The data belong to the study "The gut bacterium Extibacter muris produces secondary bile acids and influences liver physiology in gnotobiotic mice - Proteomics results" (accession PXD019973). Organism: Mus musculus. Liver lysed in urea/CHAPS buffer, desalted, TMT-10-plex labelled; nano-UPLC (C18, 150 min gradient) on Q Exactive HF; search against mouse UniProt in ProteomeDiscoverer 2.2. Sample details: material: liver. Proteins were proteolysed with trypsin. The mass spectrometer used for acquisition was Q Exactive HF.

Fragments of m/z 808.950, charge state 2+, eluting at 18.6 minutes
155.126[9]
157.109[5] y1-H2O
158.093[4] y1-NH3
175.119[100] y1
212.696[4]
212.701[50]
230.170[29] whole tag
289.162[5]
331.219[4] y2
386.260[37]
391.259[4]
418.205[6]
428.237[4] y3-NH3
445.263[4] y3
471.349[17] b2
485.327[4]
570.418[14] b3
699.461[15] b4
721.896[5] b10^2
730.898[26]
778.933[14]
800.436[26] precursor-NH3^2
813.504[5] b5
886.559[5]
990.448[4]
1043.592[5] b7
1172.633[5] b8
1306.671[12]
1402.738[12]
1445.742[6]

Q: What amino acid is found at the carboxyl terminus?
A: Arginine, written R.

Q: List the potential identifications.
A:
* IK(tmt)VENTEENRR - very strong

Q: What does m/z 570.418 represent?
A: m/z 570.418 is b3: the first 3 residues (IKV), charge 1+.

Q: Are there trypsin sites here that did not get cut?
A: missed=2; after K2 and R10.

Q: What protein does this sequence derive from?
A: Fructose-bisphosphate aldolase B (Aldob, Q91Y97), residues 47 to 57.

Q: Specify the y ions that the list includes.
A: y1, y2 and y3.